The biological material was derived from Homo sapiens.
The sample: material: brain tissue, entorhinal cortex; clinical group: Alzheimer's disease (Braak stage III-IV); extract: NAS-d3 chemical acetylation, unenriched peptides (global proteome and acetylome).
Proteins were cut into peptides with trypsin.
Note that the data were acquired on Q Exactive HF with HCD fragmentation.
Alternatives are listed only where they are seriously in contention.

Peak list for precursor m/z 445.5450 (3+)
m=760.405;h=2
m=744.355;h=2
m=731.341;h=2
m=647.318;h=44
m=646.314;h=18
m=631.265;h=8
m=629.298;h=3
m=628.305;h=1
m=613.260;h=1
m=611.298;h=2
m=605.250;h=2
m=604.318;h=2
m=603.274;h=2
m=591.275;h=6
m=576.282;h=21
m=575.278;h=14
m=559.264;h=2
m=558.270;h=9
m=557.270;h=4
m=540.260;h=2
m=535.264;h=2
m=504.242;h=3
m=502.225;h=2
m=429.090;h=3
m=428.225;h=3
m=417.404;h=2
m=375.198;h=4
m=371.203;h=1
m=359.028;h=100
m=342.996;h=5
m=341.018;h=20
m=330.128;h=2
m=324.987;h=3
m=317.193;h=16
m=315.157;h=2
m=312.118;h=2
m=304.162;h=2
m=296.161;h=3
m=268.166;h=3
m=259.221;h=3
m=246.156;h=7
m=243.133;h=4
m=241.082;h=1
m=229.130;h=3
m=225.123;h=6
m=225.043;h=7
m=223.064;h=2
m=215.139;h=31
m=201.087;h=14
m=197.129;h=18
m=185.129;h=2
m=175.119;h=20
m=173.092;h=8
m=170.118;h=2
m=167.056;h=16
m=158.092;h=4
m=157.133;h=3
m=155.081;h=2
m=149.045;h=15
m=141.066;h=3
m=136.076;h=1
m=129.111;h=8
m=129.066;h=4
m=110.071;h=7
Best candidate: ERSEELSEAER
Certainty: 90%
Not ruled out: nothing close
Modified residues: none
Precursor mass error: +1.6 ppm
Explained intensity: 10%
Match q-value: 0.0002
Stretches of unproven order: E1-E4
Ions assigned:
* 158.092 = y1-NH3
* 175.119 = y1
* 304.162 = y2
* 375.198 = y3
* 502.225 = b4
* 504.242 = y4
* 591.275 = y5
* 603.274 = a5
* 613.260 = b5-H2O
* 631.265 = b5
* 744.355 = b6